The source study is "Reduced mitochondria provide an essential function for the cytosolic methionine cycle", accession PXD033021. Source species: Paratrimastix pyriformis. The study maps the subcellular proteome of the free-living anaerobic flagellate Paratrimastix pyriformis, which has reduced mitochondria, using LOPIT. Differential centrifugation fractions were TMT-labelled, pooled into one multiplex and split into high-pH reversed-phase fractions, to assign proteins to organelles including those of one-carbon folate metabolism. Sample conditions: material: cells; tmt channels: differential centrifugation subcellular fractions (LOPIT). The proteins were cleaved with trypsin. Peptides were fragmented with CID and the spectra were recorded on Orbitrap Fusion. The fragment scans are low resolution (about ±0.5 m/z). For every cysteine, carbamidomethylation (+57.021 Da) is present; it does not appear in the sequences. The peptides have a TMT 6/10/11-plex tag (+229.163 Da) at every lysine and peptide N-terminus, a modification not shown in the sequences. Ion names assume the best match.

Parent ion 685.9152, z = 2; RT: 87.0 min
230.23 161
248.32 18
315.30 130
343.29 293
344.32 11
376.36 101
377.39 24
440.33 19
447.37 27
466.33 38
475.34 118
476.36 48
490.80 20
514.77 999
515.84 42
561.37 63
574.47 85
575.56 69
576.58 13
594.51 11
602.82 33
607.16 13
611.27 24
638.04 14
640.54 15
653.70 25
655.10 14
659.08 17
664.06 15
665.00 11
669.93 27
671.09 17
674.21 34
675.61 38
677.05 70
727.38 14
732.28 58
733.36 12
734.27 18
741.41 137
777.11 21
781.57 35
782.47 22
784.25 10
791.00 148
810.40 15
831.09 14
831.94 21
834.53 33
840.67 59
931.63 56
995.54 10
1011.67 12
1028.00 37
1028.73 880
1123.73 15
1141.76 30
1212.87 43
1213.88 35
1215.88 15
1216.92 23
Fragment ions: {"315.30": "a(1)", "343.29": "b(1)", "376.36": "y(1)", "377.39": "y(1) iso1", "447.37": "y(2)", "466.33": "y(6)^2", "514.77": "y(7)^2", "561.37": "y(3)", "677.05": "precursor-H2O^2", "834.53": "y(5)", "931.63": "y(6)", "1028.73": "y(7)"}
Best candidate: LPPCINAK
ID confidence: almost certain, 99%
Modifications: only the fixed ones
Monoisotopic mass: 1369.8157 Da
Share of listed intensity explained: 61%
Taxon: Paratrimastix pyriformis
Measured neutral mass: 1369.816 Da
Order not fixed by the main ion series: C4-I5